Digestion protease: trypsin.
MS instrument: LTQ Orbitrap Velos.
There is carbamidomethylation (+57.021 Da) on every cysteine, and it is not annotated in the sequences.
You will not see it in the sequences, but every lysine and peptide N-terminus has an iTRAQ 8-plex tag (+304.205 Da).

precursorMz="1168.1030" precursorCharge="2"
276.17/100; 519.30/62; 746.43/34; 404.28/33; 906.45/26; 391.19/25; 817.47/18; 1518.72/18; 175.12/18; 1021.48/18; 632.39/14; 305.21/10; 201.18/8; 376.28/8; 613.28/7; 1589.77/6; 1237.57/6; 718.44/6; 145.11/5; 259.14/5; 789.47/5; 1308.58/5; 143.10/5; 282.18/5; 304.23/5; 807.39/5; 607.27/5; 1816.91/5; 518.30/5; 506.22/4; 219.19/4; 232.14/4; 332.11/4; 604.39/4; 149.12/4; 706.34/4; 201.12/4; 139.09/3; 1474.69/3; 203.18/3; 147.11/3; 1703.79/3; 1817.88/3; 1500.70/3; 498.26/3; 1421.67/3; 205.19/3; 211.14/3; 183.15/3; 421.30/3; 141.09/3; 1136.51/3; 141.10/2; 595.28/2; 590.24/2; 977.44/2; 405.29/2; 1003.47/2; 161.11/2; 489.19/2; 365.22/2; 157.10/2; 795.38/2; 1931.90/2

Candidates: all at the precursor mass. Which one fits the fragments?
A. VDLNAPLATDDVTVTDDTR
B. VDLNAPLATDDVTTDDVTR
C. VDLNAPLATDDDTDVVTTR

Answer: A (VDLNAPLATDDVTVTDDTR). A count of matched b and y ions gives 24 for A, 21 for B and 19 for C.

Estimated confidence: high, 99%
Fragment ions: y2 276.17, b2 519.30, b4 746.43, b1 404.28, y8 906.45, y3 391.19, b5 817.47, y14 1518.72, y1 175.12, y9 1021.48, b3 632.39, a1 376.28, int(PLATDD) 613.28, y15 1589.77, y11 1237.57, a4 718.44, y2-17 259.14, a5 789.47, y12 1308.58, int(APL) 282.18, y7 807.39, y5 607.27, y17 1816.91, y4 506.22, int(TDD) 332.11, a3 604.39, y6 706.34, int(VT) 201.12, y16 1703.79, y14-18 1500.70, y13 1421.67, int(PL) 211.14, int(PL-28) 183.15, y10 1136.51, y5-17 590.24, y9-18 1003.47, y4-17 489.19, y15^2 795.38, y18 1931.90